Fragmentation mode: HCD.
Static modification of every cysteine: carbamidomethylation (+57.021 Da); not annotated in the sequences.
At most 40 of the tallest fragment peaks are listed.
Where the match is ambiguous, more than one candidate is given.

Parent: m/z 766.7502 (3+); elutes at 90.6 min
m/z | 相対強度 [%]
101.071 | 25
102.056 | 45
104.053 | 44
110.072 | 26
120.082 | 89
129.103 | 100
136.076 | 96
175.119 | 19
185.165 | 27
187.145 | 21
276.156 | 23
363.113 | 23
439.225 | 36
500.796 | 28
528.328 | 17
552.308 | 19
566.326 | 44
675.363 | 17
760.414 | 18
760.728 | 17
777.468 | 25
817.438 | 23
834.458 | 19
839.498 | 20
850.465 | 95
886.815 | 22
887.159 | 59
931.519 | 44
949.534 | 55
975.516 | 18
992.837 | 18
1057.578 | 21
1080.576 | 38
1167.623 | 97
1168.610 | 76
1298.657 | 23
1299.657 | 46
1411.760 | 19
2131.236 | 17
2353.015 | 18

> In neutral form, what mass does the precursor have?
2297.229 Da, from (m/z − 1.00728) × 3.

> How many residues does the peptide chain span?
Number of residues: 19.

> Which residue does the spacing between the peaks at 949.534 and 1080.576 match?
A gap of 131.042 fits methionine (M), residue mass 131.040.

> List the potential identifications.
RQIKPYTLMSMVANLLYEK - 99%

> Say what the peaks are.
129.103 = y1-H2O+; 1167.623 = y10+; 136.076 = Imm-Y; 850.465 = y7+; 949.534 = y8+; 102.056 = Imm-E; 104.053 = Imm-M; 566.326 = b9++; 931.519 = y8-H2O+; 1080.576 = y9+; 439.225 = y3+; 500.796 = b8++; 101.071 = Imm-Q; 276.156 = y2+; 1298.657 = y11+; 817.438 = b14++; 552.308 = y4+; 1411.760 = y12+; 760.414 = b13++; 675.363 = b11++

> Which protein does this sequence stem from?
Proteasome subunit beta type-3 (PSMB3, P49720), residues 80 to 98.

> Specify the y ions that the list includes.
y2, y3, y4, y7, y8, y9, y10, y11 and y12.

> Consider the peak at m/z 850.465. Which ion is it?
The ion y7+ accounts for m/z 850.465: the last 7 residues (ANLLYEK), charge 1+.